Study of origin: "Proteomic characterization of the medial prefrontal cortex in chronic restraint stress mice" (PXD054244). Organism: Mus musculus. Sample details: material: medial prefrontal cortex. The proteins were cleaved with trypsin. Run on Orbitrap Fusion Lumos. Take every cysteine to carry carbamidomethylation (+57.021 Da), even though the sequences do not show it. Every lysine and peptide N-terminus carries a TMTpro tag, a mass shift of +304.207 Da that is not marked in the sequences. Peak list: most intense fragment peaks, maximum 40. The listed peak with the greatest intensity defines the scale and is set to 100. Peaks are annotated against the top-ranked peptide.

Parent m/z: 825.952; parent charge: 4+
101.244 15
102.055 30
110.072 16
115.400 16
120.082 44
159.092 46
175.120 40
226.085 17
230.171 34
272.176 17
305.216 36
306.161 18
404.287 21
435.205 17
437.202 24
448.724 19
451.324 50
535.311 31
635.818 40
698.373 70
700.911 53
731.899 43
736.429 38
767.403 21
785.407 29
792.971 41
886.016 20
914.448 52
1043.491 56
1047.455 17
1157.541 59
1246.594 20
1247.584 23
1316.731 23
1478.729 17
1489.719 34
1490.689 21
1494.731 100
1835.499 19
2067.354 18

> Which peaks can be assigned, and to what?
698.373 is b3 | 1157.541 is b7 | 1043.491 is b6 | 700.911 is y6++ | 914.448 is b5 | 451.324 is y1 | 159.092 is imm. W | 120.082 is imm. F | 792.971 is y8++ | 736.429 is y7++ | 305.216 is tag ion | 535.311 is b2 | 102.055 is imm. E | 785.407 is b4 | 767.403 is b4-H2O | 886.016 is y9++

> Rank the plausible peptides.
TEYSEENLLFWLACEDLKK
Conf.: 99%
Alternative assignments: none found

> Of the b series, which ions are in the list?
b2, b3, b4, b5, b6 and b7.

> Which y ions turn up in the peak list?
y1, y6, y7, y8 and y9.